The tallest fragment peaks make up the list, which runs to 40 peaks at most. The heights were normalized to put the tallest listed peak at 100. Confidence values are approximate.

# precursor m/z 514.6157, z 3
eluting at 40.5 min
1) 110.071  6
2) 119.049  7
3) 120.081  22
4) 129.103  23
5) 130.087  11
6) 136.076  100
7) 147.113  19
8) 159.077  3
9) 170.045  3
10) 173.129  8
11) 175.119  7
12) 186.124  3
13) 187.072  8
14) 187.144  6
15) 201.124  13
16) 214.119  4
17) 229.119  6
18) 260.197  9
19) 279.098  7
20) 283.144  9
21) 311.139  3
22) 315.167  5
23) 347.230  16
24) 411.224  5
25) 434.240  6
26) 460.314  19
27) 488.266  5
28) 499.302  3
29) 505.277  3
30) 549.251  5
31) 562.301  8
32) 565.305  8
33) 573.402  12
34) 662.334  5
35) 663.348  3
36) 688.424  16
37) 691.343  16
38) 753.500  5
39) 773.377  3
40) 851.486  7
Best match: KFSAAGEYDILSIK, 0.99
PTMs: none
Elemental formula: C71H112N16O22
Precursor mass error: +7.5 ppm
Bonds covered: 10 of 13
Protein's organism: Mus musculus
Precursor neutral mass: 1540.825 Da
Stretches of unproven order: K1-A4
Fragment assignments: 136.076 = imm(Y), 129.103 = y1-H2O, 120.081 = imm(F), 460.314 = y4, 147.113 = y1, 347.230 = y3, 688.424 = y6, 691.343 = b7, 201.124 = int LS, 573.402 = y5, 130.087 = y1-NH3, 260.197 = y2, 173.129 = int LS-CO, 187.072 = int GE, 562.301 = b6, 851.486 = y7, 279.098 = int YD, 434.240 = b4, 229.119 = int DI, 663.348 = a7, 159.077 = int SA, 505.277 = b5

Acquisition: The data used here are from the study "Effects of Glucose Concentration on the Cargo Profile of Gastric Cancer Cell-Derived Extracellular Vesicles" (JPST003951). The biological source of the sample is Mus musculus. Experimental condition: strain: GAN-KP gastric cancer cells; material: extracellular vesicles from conditioned medium. Peptides were produced with trypsin as the protease. Instrument for these spectra: Q Exactive.